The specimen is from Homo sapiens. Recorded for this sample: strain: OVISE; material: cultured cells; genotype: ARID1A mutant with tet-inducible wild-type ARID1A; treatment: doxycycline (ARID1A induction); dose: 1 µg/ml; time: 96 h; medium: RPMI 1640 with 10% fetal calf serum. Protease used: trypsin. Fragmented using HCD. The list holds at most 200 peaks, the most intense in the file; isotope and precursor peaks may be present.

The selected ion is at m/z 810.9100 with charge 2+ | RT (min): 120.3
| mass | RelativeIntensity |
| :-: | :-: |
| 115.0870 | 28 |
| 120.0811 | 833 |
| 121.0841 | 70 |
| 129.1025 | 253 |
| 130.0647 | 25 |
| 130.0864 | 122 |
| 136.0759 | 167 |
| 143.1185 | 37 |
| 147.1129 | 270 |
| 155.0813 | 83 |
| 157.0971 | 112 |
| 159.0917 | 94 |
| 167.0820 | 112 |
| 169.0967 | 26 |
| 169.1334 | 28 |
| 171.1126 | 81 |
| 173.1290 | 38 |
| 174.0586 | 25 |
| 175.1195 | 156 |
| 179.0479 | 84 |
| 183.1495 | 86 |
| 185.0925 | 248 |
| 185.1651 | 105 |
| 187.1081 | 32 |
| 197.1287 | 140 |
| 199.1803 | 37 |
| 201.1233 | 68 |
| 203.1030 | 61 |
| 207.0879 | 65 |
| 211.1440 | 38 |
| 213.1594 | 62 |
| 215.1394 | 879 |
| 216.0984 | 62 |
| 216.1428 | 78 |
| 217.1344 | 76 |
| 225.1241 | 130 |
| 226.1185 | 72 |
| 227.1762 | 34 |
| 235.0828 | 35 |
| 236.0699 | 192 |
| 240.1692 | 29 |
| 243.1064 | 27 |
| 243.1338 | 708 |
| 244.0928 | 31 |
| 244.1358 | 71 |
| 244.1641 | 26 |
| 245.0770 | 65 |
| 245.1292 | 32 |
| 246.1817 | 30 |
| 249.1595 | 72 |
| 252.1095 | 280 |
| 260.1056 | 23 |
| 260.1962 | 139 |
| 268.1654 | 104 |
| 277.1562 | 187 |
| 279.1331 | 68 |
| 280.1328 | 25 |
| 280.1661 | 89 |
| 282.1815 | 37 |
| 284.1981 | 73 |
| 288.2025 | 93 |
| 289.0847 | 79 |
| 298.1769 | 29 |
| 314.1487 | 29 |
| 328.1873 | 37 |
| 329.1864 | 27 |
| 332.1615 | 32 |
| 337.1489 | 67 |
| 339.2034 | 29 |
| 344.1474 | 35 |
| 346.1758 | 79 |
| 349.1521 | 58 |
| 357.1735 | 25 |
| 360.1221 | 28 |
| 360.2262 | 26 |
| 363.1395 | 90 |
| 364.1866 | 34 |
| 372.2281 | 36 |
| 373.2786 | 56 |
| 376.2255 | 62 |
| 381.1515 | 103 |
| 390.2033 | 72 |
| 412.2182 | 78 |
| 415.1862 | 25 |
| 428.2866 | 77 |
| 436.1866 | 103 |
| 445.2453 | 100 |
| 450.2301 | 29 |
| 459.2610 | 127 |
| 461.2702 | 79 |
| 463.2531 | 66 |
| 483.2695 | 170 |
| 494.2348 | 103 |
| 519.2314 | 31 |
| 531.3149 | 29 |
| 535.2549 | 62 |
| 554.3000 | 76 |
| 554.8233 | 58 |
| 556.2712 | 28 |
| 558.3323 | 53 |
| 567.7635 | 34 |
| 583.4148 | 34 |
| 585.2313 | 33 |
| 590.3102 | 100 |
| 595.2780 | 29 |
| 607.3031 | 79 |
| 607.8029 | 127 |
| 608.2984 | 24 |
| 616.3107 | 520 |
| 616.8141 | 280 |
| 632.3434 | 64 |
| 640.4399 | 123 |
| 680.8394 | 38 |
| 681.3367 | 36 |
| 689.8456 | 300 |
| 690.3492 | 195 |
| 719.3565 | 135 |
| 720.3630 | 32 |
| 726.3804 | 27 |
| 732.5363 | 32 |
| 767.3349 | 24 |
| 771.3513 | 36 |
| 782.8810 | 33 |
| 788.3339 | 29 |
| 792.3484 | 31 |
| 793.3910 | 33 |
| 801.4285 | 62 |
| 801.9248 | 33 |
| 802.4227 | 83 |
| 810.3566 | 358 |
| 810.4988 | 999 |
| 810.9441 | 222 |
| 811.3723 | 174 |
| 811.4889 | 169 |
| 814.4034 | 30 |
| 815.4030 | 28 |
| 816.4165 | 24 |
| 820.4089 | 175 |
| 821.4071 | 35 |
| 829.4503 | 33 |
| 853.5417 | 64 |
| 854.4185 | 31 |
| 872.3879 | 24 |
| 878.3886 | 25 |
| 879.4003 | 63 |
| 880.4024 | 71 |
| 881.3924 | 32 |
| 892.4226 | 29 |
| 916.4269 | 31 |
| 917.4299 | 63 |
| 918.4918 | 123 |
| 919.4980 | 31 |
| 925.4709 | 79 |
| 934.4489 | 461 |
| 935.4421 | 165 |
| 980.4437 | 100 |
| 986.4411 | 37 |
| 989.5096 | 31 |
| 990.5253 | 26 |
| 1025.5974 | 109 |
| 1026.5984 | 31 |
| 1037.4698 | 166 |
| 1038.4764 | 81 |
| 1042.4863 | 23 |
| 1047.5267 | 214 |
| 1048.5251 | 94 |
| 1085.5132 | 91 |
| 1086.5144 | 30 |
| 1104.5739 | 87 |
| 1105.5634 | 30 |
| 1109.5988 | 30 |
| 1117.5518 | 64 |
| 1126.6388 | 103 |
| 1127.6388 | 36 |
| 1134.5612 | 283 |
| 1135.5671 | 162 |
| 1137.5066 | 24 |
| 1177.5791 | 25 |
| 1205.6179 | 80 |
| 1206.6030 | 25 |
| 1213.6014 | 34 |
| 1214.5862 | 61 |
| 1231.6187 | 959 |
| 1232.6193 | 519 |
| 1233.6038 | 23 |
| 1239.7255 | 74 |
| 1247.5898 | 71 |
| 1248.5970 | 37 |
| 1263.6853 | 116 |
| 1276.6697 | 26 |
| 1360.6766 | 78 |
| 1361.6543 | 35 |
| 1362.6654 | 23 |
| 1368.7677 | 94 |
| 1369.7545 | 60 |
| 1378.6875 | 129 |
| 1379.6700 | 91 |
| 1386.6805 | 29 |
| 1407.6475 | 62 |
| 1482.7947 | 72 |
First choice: EIFPSINTEETNVK
ID confidence: 99%
Mods: none
Molecular formula: C71H113N17O26
Cleavages seen: 12 of 13
Protein: Mucin-16 (MUC16, Q8WXI7)
Species: Homo sapiens
Order not shown by the fragments: E1-I2
Assigned peaks:
120.08: F immonium
121.08: F immonium isotope
129.10: y_1-18
130.09: y_1-17
147.11: y_1
157.10: internal PS-28
167.08: internal PS-18
173.13: internal SI-28
185.09: internal PS
201.12: internal SI
215.14: a_2
216.10: internal NT
216.14: a_2 isotope
217.13: internal FP-28
225.12: b_2-18
243.13: b_2
244.14: b_2 isotope
245.13: internal FP
246.18: y_2
280.17: internal PSI-18
298.18: internal PSI
314.15: internal FPS-18
332.16: internal FPS
360.23: y_3
390.20: b_3
412.22: internal PSIN
445.25: internal IFPS
461.27: y_4
556.27: b_5-18
590.31: y_5
607.30: y_11-18^2+
607.80: y_11-17^2+
616.31: y_11^2+
616.81: y_11^2+ isotope
680.84: y_12-18^2+
681.34: y_12-18^2+ isotope
689.85: y_12^2+
690.35: y_12^2+ isotope
719.36: y_6
720.36: y_6 isotope
820.41: y_7
821.41: y_7 isotope
916.43: y_8-18
917.43: y_8-17
934.45: y_8
1047.53: y_9
1048.53: y_9 isotope
1117.55: y_10-17
1134.56: y_10
1135.57: y_10 isotope
1213.60: y_11-18
1214.59: y_11-17
1231.62: y_11
1232.62: y_11 isotope
1360.68: y_12-18
1361.65: y_12-17
1362.67: y_12-17 isotope
1378.69: y_12